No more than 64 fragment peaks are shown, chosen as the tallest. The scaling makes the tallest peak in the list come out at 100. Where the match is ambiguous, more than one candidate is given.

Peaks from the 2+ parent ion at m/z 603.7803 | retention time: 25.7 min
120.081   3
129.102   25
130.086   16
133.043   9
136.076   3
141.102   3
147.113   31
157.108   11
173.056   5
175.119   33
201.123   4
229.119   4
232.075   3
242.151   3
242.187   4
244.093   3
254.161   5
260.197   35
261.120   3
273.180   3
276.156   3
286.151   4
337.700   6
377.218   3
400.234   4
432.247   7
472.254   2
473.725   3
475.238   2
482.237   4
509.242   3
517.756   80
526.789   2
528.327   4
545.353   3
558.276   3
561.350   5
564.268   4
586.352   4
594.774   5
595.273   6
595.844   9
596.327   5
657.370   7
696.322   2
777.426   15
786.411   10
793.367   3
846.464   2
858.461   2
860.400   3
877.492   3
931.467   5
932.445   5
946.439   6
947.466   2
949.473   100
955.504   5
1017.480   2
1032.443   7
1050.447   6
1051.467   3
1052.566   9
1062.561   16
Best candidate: GDAC[Carbamidomethyl]EETLRR, 0.99
Modifications: carbamidomethylation on C4 | Precursor mass error: +0.1 ppm | Backbone bonds with an ion: 5 of 9 | Protein's organism: Dicentrarchus labrax | Neutral mass: 1205.546 Da | Order not fixed by the main ion series: G1-D2, C4-E5, T7-R9
Interpreted peaks:
517.76,y8(2+)
175.12,y1
157.11,y1-18
786.41,y6-17
133.04,immonium C(cam)
657.37,y5-17
1032.44,b9
946.44,y7-17
595.27,parent-17(2+)
337.70,y5(2+)
173.06,b2
594.77,parent-18(2+)
528.33,y4-17
482.24,y7(2+)
244.09,b3
473.73,y7-17(2+)
545.35,y4
509.24,y8-17(2+)
1017.48,y8-17

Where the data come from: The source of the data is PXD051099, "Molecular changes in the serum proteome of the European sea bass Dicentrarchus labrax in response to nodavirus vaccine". The biological source of the sample is Dicentrarchus labrax. Recorded for this sample: material: blood serum. The proteins underwent trypsin digestion. MS instrument: Orbitrap Exploris 480.